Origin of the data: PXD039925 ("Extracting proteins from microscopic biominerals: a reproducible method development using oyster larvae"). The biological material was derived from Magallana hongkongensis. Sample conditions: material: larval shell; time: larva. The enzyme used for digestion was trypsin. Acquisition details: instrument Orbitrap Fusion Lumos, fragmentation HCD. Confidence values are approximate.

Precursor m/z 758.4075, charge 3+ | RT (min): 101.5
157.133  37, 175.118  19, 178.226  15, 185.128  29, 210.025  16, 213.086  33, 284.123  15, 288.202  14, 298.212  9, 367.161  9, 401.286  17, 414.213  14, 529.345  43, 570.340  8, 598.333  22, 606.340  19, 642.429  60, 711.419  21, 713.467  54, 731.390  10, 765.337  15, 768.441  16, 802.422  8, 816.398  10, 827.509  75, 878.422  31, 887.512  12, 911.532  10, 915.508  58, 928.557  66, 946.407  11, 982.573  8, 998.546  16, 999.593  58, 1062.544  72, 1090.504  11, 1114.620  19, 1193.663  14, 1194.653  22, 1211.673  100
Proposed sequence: ALLYHLGFM[Oxidation]PDATNALQILR (0.99)
Chemical formula: C104H165N27O28S | Calculated monoisotopic mass: 2272.2038 Da | Mass error: -1.4 ppm | Intensity explained: 88% | Bond coverage: 17 of 19 | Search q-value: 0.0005
Fragment ions: y11 at 1211.673; y7 at 827.509; b9 at 1062.544; y8 at 928.557; y5 at 642.429; b8 at 915.508; y9 at 999.593; y6 at 713.467; y4 at 529.345; a2 at 157.133; internal PD at 213.086; b2 at 185.128; y11-NH3 at 1194.653; b5 at 598.333; b6 at 711.419; y11²⁺ at 606.340; y10 at 1114.620; y1 at 175.118; y3 at 401.286; b9-CH4SO at 998.546; b7 at 768.441; internal PDA at 284.123; y2 at 288.202; y11-H2O at 1193.663; internal LYH at 414.213; a8 at 887.512; b15²⁺ at 816.398; y8-NH3 at 911.532; b3 at 298.212; y9-NH3 at 982.573; a5 at 570.340